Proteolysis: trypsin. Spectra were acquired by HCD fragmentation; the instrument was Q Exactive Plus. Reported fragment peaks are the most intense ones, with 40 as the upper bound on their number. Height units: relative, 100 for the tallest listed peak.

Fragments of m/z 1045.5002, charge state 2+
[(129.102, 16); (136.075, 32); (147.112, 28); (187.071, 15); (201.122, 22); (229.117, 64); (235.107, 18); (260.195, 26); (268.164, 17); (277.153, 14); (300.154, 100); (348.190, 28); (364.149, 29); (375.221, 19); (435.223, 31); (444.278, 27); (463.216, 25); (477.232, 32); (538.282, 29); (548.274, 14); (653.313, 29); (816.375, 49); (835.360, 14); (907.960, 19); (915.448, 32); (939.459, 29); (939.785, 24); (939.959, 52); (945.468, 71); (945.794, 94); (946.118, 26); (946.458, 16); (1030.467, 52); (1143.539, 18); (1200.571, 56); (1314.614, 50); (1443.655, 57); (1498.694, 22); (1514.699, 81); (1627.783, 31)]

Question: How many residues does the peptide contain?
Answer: Peptide length = 18 residues.

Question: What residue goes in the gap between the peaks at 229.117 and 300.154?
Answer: The gap is 71.037, which matches alanine (A), residue mass 71.037.

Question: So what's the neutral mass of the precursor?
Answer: 2088.986 Da, where the mass equals 2 times (m/z − 1.00728).

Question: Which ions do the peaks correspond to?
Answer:
- b3, 300.15
- y13, 1514.70
- b2, 229.12
- y12, 1443.66
- y10, 1200.57
- y8, 1030.47
- y11, 1314.61
- y6, 816.38
- y7, 915.45
- immonium Y, 136.08
- EAYL internal, 477.23
- a4, 435.22
- y14, 1627.78
- y5, 653.31
- y4, 538.28
- EAY internal, 364.15
- y1, 147.11
- AYL internal, 348.19
- y2, 260.20
- b4, 463.22
- a2, 201.12
- y3, 375.22
- AY internal, 235.11
- y1-H2O, 129.10
- YL internal, 277.15

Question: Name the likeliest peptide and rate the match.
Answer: VEAYLAENGIDVYDYDLK, 99%

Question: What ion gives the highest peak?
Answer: m/z 300.154, ion b3, the first 3 residues (VEA), charge 1+.

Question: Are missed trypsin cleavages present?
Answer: There are none.

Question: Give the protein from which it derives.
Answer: Xaa-Pro aminopeptidase P (AXG93_406s1470, A0A176VBA4), residues 240 to 257; it is shared, with other genes numbering 1.